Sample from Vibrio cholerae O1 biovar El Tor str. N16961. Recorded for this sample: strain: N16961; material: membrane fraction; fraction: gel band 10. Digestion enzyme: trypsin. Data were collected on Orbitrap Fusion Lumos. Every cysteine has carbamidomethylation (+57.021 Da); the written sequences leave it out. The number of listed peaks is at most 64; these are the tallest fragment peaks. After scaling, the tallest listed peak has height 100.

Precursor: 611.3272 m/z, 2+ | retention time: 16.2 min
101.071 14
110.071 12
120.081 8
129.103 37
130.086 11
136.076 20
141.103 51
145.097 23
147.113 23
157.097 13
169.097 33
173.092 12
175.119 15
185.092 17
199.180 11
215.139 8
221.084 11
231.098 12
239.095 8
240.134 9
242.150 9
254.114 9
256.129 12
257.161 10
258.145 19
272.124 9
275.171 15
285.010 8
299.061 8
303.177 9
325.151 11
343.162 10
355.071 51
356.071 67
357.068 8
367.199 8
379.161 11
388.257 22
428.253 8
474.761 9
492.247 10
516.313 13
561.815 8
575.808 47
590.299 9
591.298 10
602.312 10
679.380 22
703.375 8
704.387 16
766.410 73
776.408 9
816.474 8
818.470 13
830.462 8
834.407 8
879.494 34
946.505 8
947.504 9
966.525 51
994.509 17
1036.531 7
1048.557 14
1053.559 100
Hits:
- APSSLSYQIQK, probability 0.99
Theoretical neutral mass: 1220.6401 Da
Precursor mass error: -0.2 ppm
Explained intensity: 62%
Bond coverage: 10 of 10
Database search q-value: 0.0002
Species: Vibrio cholerae
Neutral mass: 1220.640 Da
Labelled peaks: Q immonium = 101.071; y1-H2O = 129.103; y1-NH3 = 130.086; Y immonium = 136.076; a2 = 141.103; y1 = 147.113; internal-PS-CO = 157.097; b2 = 169.097; internal-PS = 185.092; internal-QI = 242.150; internal-PSS-H2O = 254.114; b3 = 256.129; y2-H2O = 257.161; y2-NH3 = 258.145; internal-PSS = 272.124; y2 = 275.171; b4-H2O = 325.151; b4 = 343.162; internal-SYQ = 379.161; y3 = 388.257; y8-H2O^2 = 474.761; internal-LSYQ = 492.247; y4 = 516.313; y10^2 = 575.808; y5 = 679.380; y6 = 766.410; b8 = 834.407; y7 = 879.494; y8 = 966.525; y9-NH3 = 1036.531; y9 = 1053.559